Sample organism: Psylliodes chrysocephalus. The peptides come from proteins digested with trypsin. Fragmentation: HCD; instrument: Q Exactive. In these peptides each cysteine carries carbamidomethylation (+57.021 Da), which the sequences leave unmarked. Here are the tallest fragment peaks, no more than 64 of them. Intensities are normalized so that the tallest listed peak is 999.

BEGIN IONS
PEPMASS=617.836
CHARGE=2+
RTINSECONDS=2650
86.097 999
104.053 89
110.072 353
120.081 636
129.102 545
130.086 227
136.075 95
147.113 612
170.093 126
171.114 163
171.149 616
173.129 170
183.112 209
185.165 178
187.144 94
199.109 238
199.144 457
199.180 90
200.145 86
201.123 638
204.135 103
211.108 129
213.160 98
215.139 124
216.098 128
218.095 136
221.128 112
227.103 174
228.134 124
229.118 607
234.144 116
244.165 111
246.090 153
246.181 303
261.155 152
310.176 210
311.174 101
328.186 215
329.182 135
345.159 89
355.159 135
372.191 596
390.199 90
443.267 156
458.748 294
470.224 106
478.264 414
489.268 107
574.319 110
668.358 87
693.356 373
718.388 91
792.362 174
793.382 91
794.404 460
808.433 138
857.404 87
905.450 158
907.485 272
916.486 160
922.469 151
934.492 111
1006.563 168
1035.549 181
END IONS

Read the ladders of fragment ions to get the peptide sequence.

The uncharged mass of the precursor at m/z 617.836 (2+) is 1233.657 Da.

Take water plus a proton (19.018) as the start and read the y series from the C-terminus:
y1 147.113: +128.095 = K
y2 261.155: +114.042 = N
y3 390.199: +129.044 = E
y4 489.268: +99.069 = V
y6 693.356: +204.088 = possibly F + G (order not shown)
y7 794.404: +101.048 = T
y8 907.485: +113.081 = L/I
y9 1006.563: +99.078 = V
From: last y ion; to: whole peptide (MH+); difference: 228.10 = possibly D + L/I, or E + V, or M + P, or N + N (order not shown)

b series read N-terminus first; origin at a proton (1.007):
b2 229.118: +228.111 = possibly D + L/I, or E + V, or M + P (order not shown)
b3 328.186: +99.068 = V

Result: (228.111 Da)VLT(204.088 Da)VENK, incomplete where a mass is shown. I and L are not distinguished.

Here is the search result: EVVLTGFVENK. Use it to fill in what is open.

EV accounts for the 228.111 gap (calc. 228.111).
GF accounts for the 204.088 gap (calc. 204.090).
The peptide's calculated mass is 1233.661 Da.

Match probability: 0.99
Annotated peaks: 86.10 -> imm. L/I, 120.08 -> imm. F, 129.10 -> y1-H2O, 130.09 -> y1-NH3, 147.11 -> y1, 171.15 -> VV-CO internal, 185.17 -> VL-CO internal, 187.14 -> LT-CO internal, 199.14 -> VV internal, 200.15 -> VV internal isotope, 201.12 -> a2, 211.11 -> b2-H2O, 213.16 -> VL internal, 215.14 -> LT internal, 229.12 -> b2, 261.16 -> y2, 310.18 -> b3-H2O, 328.19 -> b3, 372.19 -> y3-H2O, 390.20 -> y3, 489.27 -> y4, 693.36 -> y6, 794.40 -> y7, 907.49 -> y8, 1006.56 -> y9